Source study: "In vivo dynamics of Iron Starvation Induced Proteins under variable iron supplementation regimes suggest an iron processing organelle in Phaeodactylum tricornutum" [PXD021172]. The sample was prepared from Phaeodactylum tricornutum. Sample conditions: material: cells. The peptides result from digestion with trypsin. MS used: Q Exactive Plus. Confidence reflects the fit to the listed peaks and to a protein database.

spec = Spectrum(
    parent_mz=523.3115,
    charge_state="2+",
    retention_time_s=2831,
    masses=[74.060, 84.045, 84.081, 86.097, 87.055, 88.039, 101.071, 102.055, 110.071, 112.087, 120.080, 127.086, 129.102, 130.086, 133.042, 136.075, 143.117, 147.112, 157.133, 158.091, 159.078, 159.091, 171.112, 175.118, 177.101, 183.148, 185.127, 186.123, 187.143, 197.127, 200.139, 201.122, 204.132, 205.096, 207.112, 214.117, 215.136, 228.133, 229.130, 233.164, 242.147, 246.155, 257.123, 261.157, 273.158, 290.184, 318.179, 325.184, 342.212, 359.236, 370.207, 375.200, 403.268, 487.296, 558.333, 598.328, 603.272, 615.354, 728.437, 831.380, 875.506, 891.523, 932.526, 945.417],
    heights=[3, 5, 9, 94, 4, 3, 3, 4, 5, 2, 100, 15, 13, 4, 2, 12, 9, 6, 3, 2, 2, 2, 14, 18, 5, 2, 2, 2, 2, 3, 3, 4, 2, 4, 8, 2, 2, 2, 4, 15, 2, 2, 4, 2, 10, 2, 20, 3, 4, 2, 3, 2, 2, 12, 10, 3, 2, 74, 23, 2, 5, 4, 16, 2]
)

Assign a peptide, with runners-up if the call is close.
IGFIGAGAIAR
Estimated confidence: secure

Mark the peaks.
mz,ion
120.08,Imm-F
86.10,Imm-L/I
615.35,y7
728.44,y8
318.18,b3
175.12,y1
932.53,y10
233.16,internal FI-CO
171.11,b2
487.30,y5
558.33,y6
143.12,a2
875.51,y9
177.10,internal GF-CO
257.12,internal GAGA
342.21,y3-NH3
229.13,y2-NH3
205.10,internal GF
157.13,internal AI-CO
598.33,b7-H2O
158.09,y1-NH3
261.16,internal FI
185.13,internal AI
359.24,y3
242.15,internal IGA
375.20,internal GFIG
246.16,y2
290.18,a3
112.09,Imm-R-NH3